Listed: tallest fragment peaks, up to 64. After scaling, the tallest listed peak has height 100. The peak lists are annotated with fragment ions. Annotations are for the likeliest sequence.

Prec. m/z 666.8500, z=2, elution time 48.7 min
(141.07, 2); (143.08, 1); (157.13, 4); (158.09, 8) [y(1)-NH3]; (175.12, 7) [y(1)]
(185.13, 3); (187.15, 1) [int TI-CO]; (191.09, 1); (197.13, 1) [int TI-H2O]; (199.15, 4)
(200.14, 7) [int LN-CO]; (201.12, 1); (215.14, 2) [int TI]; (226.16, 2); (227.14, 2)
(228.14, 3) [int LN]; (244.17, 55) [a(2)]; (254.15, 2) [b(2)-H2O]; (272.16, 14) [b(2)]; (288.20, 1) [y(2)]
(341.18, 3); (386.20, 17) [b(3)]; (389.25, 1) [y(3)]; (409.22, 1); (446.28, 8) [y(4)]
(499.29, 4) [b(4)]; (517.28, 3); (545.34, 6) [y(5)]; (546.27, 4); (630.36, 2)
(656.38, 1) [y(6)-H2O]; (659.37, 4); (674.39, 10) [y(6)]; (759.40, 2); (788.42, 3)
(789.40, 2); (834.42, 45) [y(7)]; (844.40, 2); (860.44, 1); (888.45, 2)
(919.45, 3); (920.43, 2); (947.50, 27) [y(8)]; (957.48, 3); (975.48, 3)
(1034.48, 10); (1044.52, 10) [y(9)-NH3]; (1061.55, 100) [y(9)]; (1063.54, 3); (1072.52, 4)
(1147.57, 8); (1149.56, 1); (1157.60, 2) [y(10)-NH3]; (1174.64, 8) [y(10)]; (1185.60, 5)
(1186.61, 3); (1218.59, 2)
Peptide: [Carbamidomethyl]-TLNIC[Carbamidomethyl]EVGTIR
Match confidence: more likely than not
Neutral mass: 1331.685 Da

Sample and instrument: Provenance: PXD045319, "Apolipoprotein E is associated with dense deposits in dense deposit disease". The sample material stems from Homo sapiens. Experimental condition: material: laser-microdissected glomeruli (FFPE kidney biopsy); clinical group: dense deposit disease. Proteins were subjected to digestion with trypsin.